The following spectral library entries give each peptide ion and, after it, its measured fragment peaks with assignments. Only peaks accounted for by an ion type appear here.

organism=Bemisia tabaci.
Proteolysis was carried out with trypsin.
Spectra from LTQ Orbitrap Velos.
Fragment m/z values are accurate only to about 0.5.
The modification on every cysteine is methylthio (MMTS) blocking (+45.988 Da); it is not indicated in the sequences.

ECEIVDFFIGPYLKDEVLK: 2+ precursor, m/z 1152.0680
-----
602.16 ... 15 (b5-H2O)
731.42 ... 10 (y6)
784.99 ... 44 (y13++)
864.32 ... 20 (b7-H2O)
891.89 ... 14 (y15++)
948.66 ... 19 (y16++)
1011.28 ... 19 (b8-H2O)
1012.21 ... 14 (b8-H2O iso1)
1029.30 ... 31 (b8)
1030.33 ... 14 (b8 iso1)
1104.52 ... 74 (y9)
1105.51 ... 31 (y9 iso1)
1124.27 ... 17 (b9-H2O)
1143.09 ... 72 (p-H2O++)
1161.54 ... 100 (y10)
1162.53 ... 65 (y10 iso1)
1274.56 ... 88 (y11)
1275.56 ... 63 (y11 iso1)
1421.64 ... 79 (y12)
1422.63 ... 43 (y12 iso1)
1568.70 ... 44 (y13)
1569.69 ... 41 (y13 iso1)
1683.70 ... 41 (y14)
1684.72 ... 42 (y14 iso1)
1782.78 ... 10 (y15)
1783.88 ... 11 (y15 iso1)
-----
Estimated confidence: very strong, 99%

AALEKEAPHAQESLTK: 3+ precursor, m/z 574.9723
-----
448.44 ... 13 (y4 or y8-H2O++)
457.47 ... 15 (y8++)
474.50 ... 23 (b9++)
505.93 ... 20 (y9++)
509.84 ... 8 (b10++)
527.79 ... 100 (y14+++)
541.38 ... 19 (y10++)
551.56 ... 43 (y15+++)
560.28 ... 4 (y5-NH3)
596.94 ... 15 (y11-H2O++)
605.91 ... 20 (y11++)
624.27 ... 4 (b6-H2O)
638.42 ... 11 (b12++)
642.38 ... 9 (b6)
670.03 ... 63 (y12++)
681.92 ... 10 (b13++)
688.39 ... 5 (y6-NH3)
705.39 ... 12 (y6)
706.46 ... 3 (y6 iso1)
713.36 ... 10 (b7)
714.42 ... 4 (b7 iso1)
725.44 ... 24 (y13-H2O++)
734.53 ... 45 (y13++)
738.60 ... 10 (b14++)
776.35 ... 33 (y7)
777.36 ... 10 (y7 iso1)
780.04 ... 13 (b15-H2O++)
789.02 ... 13 (b15++)
791.04 ... 43 (y14++)
810.40 ... 5 (b8)
1010.43 ... 5 (y9)
-----
Estimated confidence: very strong, 99%

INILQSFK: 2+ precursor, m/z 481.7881
-----
200.18 ... 2 (a2)
211.11 ... 4 (b2-NH3)
228.15 ... 41 (b2)
294.29 ... 2 (y2)
341.45 ... 20 (b3)
381.51 ... 16 (y3)
382.57 ... 1 (y3 iso1)
425.47 ... 2 (y7++)
454.47 ... 8 (b4)
509.29 ... 29 (y4)
510.33 ... 2 (y4 iso1)
565.28 ... 3 (b5-NH3)
582.30 ... 9 (b5)
583.42 ... 2 (b5 iso1)
622.34 ... 76 (y5)
623.32 ... 6 (y5 iso1)
735.40 ... 100 (y6)
736.38 ... 11 (y6 iso1)
816.45 ... 2 (b7)
849.41 ... 20 (y7)
850.44 ... 2 (y7 iso1)
-----
Estimated confidence: very strong, 99%

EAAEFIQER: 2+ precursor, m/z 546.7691
-----
175.10 ... 5 (y1)
201.04 ... 16 (b2)
254.21 ... 9 (b3-H2O)
304.29 ... 18 (y2)
401.27 ... 10 (b4)
411.50 ... 8 (y6++)
432.36 ... 83 (y3)
433.34 ... 11 (y3 iso1)
446.93 ... 12 (y7++)
527.32 ... 5 (y4-H2O)
530.17 ... 55 (b5-H2O)
531.17 ... 7 (b5-H2O iso1)
537.82 ... 40 (p-H2O++)
643.29 ... 46 (b6-H2O)
644.36 ... 7 (b6-H2O iso1)
661.26 ... 8 (b6)
692.34 ... 100 (y5)
693.31 ... 21 (y5 iso1)
771.27 ... 3 (b7-H2O)
789.33 ... 3 (b7)
821.35 ... 15 (y6)
822.33 ... 5 (y6 iso1)
892.41 ... 12 (y7)
893.37 ... 4 (y7 iso1)
900.27 ... 5 (b8-H2O)
918.36 ... 2 (b8)
-----
Estimated confidence: very strong, 99%

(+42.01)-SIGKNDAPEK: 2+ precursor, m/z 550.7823
-----
225.17 ... 5 (b2-H2O)
429.98 ... 33 (y8++)
444.41 ... 86 (y4)
445.49 ... 14 (y4 iso1)
486.47 ... 58 (y9++)
524.24 ... 5 (b5-H2O)
541.57 ... 100 (p-H2O++)
559.31 ... 5 (y5)
639.29 ... 6 (b6-H2O)
656.35 ... 5 (y6-NH3)
657.34 ... 81 (b6)
658.31 ... 17 (b6 iso1)
673.32 ... 35 (y6)
674.29 ... 9 (y6 iso1)
710.36 ... 5 (b7-H2O)
728.36 ... 11 (b7)
729.39 ... 5 (b7 iso1)
801.40 ... 8 (y7)
802.47 ... 4 (y7 iso1)
840.49 ... 6 (y8-H2O)
858.38 ... 32 (y8)
859.37 ... 10 (y8 iso1)
954.38 ... 8 (b9)
-----
Estimated confidence: very strong, 99%

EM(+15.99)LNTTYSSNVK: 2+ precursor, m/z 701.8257
-----
447.31 ... 31 (y4)
486.24 ... 20 (b4-H2O)
534.25 ... 100 (y5)
535.19 ... 15 (y5 iso1)
587.22 ... 71 (b5-H2O)
688.21 ... 12 (b6-H2O)
692.57 ... 61 (p-H2O++)
798.34 ... 81 (y7)
799.29 ... 23 (y7 iso1)
899.34 ... 59 (y8)
900.41 ... 17 (y8 iso1)
938.28 ... 9 (b8-H2O)
1013.29 ... 47 (y9)
1014.40 ... 17 (y9 iso1)
1126.39 ... 29 (y10)
1127.46 ... 12 (y10 iso1)
-----
Estimated confidence: strong, 90%